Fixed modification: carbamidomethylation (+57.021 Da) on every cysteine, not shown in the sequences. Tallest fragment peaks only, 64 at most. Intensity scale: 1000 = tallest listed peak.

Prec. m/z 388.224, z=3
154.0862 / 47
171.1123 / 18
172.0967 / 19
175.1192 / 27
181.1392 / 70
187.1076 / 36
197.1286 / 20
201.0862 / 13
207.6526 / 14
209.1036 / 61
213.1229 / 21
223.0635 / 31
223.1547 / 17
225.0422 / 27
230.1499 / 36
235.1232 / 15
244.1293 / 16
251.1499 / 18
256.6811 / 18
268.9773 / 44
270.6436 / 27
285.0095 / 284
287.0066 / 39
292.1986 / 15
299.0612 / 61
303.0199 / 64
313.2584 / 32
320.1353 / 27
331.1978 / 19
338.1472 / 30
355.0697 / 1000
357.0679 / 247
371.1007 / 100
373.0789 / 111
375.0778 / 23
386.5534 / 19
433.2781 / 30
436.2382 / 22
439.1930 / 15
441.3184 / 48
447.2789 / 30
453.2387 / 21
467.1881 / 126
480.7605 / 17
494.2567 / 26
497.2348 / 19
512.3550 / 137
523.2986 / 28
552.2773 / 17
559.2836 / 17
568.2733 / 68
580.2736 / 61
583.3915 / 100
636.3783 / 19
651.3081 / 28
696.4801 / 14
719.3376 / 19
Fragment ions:
y1 +R(+6.02) 181.1392
y2 +K(+4.03) 313.2584
y3 +Q 441.3184
y4 +A 512.3550
y4²⁺ 256.6811
y5 +A 583.3915
y5²⁺ 292.1986
y6 +L 696.4801
b2 +HA 209.1036
b3 +E 338.1472
b4 +E 467.1881
b5 +L 580.2736
b6 +A 651.3081
b3-H2O 320.1353
a4 439.1930
a5 552.2773
Call: HAEELAAQK(+4.03)R(+6.02)
Confidence in the match: high
Mods: a SILAC label on K9 and a heavy SILAC label on R10 | Chemical formula: C42[13C]6H77[2H]4N17O16 | Backbone bonds with an ion: 8 of 9 | Source protein: Cyclin-T1 (CCNT1, O60563) | Species: Homo sapiens | Precursor neutral mass: 1161.650 Da | Order not fixed by the main ion series: H1-A2

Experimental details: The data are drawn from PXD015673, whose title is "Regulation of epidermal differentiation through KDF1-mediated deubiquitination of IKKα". Biological source: Homo sapiens. Sample conditions: material: keratinocytes; treatment: calcium shift; time: 24 h after calcium shift; extract: tandem affinity purification (Ni-NTA and anti-HA); silac mix: heavy HA-His6-KDF1 transfected vs light control. Source instrument: Q Exactive.